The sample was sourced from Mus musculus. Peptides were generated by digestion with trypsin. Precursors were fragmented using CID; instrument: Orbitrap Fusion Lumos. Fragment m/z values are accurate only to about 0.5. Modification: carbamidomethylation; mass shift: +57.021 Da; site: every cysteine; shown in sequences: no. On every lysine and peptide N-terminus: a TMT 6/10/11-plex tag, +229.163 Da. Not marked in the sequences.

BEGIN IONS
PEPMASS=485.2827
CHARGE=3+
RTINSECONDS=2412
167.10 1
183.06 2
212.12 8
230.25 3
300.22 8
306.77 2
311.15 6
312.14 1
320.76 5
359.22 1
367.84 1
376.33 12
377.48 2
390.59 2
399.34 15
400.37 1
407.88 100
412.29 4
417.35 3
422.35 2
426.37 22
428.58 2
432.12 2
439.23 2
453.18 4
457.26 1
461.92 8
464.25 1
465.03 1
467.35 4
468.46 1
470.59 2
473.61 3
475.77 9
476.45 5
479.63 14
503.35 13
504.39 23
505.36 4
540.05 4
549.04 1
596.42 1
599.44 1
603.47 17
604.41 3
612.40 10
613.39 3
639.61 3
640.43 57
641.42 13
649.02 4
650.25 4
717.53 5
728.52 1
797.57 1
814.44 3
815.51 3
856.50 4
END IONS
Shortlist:
- MAAHPNVQK - very high, 99%
Cleavages seen: 6 of 8
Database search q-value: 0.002
Protein's organism: Mus musculus
Measured neutral mass: 1452.826 Da
Order not shown by the fragments: M1-A3
Annotated peaks:
407.88,y5^2
640.43,b4
504.39,y2
426.37,b6^2
603.47,y3
479.63,precursor-H2O^3
641.42,b4+i
503.35,b3
376.33,y1
612.40,a4
475.77,b7^2
320.76,b4^2
717.53,y4
540.05,b8^2
505.36,y2+i
814.44,y5
604.41,y3+i
377.48,y1+i